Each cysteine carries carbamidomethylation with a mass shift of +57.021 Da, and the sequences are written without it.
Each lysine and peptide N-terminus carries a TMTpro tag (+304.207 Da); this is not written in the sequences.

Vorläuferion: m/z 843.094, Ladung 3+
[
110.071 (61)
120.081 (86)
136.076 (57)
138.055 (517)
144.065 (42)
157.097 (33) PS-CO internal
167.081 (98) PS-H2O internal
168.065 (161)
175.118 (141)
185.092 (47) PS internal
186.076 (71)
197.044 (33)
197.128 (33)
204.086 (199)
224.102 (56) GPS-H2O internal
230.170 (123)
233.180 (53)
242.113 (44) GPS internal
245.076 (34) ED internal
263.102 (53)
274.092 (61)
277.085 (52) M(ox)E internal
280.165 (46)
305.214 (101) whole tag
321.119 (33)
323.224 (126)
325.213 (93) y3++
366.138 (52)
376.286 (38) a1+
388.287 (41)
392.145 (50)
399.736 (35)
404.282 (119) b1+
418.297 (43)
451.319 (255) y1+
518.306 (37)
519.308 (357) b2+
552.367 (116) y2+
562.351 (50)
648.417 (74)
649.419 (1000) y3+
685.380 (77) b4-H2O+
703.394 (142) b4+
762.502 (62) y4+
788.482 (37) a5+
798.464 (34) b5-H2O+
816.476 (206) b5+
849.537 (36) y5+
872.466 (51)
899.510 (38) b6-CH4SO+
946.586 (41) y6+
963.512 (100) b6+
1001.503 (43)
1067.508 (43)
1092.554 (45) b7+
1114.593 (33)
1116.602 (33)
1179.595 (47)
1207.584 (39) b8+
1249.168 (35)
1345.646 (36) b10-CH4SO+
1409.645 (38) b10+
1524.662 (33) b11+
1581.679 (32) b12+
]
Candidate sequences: {"VDPSLM(ox)EDSDDGPSLPTK": 0.99}
Calculated monoisotopic mass: 2526.2656 Da
Explained intensity: 57%
Backbone bonds with an ion: 15 of 17
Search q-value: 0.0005
Measured neutral mass: 2526.260 Da

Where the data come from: Organism(s): Homo sapiens. Digested with trypsin. Which instrument and fragmentation? Orbitrap Exploris 480 and HCD.